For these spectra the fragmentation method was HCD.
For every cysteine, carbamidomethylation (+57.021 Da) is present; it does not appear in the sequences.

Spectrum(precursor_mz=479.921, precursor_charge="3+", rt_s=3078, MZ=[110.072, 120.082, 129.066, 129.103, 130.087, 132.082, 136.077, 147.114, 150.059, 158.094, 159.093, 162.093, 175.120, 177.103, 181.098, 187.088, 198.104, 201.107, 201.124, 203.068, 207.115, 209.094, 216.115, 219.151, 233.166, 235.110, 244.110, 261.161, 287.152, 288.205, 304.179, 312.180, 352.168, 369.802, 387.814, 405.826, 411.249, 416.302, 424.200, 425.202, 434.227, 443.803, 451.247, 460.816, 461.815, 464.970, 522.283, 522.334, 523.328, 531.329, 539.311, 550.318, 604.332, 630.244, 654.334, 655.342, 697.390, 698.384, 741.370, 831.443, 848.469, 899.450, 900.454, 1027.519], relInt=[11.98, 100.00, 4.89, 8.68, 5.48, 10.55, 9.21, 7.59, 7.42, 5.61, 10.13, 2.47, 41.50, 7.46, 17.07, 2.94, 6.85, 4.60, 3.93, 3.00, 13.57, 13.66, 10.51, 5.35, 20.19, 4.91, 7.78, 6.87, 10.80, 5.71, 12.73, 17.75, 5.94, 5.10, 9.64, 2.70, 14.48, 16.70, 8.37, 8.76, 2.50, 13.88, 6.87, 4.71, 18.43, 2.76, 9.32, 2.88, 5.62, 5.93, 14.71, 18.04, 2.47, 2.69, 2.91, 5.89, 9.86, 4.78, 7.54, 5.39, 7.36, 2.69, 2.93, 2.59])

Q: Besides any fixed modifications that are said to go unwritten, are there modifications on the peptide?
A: No reportable modification.

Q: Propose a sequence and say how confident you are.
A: FRFVFSDQVHR (confidence 0.99)

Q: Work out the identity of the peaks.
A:
m/z 120.082: imm(F)
m/z 175.120: y1
m/z 550.318: b4
m/z 312.180: y2
m/z 539.311: y4
m/z 411.249: y3
m/z 207.115: internal FS-CO
m/z 304.179: b2
m/z 110.072: imm(H)
m/z 287.152: b2-NH3
m/z 697.390: b5
m/z 522.283: y4-NH3
m/z 741.370: y6
m/z 451.247: b3
m/z 158.094: y1-NH3
m/z 235.110: internal FS
m/z 203.068: internal SD
m/z 900.454: b7 isotope
m/z 654.334: y5
m/z 899.450: b7
m/z 1027.519: b8
m/z 434.227: b3-NH3

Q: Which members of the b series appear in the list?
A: b2, b3, b4, b5, b7 and b8.

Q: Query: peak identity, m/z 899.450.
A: The ion b7 gives the peak at m/z 899.450; it corresponds to the first 7 residues (FRFVFSD), charge 1+.

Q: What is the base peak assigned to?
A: It is imm(F) at m/z 120.082: the immonium ion of phenylalanine.